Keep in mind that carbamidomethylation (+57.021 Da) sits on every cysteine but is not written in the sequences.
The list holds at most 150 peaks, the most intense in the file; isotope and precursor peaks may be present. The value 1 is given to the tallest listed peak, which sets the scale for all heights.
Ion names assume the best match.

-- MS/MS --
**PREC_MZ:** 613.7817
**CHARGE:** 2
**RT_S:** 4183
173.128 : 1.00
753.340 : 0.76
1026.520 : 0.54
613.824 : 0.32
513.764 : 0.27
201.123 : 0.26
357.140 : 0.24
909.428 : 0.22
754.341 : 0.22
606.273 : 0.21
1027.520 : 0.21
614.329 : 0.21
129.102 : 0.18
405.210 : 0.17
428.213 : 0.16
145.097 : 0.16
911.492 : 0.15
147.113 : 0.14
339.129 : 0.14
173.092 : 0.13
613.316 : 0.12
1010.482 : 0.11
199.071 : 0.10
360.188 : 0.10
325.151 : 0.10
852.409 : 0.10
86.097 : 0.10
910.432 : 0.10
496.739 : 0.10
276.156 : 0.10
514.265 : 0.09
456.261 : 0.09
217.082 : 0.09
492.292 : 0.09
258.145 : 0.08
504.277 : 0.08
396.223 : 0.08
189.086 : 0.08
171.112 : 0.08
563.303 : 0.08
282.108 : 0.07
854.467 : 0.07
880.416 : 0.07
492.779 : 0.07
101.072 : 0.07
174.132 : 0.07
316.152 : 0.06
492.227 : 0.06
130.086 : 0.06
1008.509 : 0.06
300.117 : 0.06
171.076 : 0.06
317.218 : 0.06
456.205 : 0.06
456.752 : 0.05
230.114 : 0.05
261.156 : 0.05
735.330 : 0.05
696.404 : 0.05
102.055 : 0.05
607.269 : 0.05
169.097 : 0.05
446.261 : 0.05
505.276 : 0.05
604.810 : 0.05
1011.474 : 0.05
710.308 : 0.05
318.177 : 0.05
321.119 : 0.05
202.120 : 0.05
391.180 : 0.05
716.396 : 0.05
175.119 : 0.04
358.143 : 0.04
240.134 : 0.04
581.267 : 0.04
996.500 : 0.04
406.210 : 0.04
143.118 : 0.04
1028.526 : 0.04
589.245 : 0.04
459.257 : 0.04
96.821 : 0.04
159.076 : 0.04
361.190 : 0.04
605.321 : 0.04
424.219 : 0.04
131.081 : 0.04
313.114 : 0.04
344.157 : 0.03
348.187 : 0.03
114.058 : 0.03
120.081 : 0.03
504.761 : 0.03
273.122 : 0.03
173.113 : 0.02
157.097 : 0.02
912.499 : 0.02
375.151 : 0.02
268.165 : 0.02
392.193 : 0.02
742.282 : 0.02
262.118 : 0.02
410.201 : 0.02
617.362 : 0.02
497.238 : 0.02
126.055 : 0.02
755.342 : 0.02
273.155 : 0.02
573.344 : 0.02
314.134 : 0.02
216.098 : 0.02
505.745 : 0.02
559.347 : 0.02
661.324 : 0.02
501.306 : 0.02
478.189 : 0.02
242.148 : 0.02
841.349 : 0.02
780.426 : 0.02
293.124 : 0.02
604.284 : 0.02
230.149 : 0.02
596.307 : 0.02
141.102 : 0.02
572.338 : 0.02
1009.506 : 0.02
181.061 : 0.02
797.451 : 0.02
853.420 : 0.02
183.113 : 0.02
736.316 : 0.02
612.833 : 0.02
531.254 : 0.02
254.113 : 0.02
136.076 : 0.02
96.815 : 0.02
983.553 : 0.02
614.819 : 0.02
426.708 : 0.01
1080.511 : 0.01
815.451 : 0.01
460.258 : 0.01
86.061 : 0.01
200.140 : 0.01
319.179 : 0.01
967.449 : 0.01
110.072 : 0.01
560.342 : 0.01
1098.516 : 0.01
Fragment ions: 147.113 y1 +K, 276.156 y2 +E, 391.180 y3 +D, 492.227 y4 +T, 606.273 y5 +N, 753.340 y6 +F, 852.409 y7 +V, 426.708 y7^2, 909.428 y8 +G, 1010.482 y9 +T, 505.745 y9^2, 217.082 b2 +ES, 375.151 b4 +TG, 735.330 b7 +VFN, 129.102 y1-H2O, 130.086 y1-NH3, 258.145 y2-H2O, 589.245 y5-NH3, 736.316 y6-NH3, 496.739 y9-H2O^2, 199.071 b2-H2O, 300.117 b3-H2O, 357.140 b4-H2O, 456.205 b5-H2O, 102.055 a1, 189.086 a2, 361.190 int. VFN, 405.210 int. TGVF, 120.081 imm(F), 358.143 b4-H2O+i, 406.210 int. TGVF+i, 497.238 y9-H2O^2+i, 754.341 y6+i, 755.342 y6+2i, 853.420 y7+i, 910.432 y8+i
Proposed peptide: ESTGVFNTDEK 99%
Precursor error: +2.1 ppm
Share of listed intensity explained: 33%
Cleavages seen: 9 of 10
Measured neutral mass: 1225.549 Da

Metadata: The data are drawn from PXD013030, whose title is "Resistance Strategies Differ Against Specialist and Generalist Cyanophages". Sample conditions: organism: Synechococcus; treatment: uninfected. Proteins were cut into peptides with trypsin. The instrument was Q Exactive, and the fragmentation method was HCD.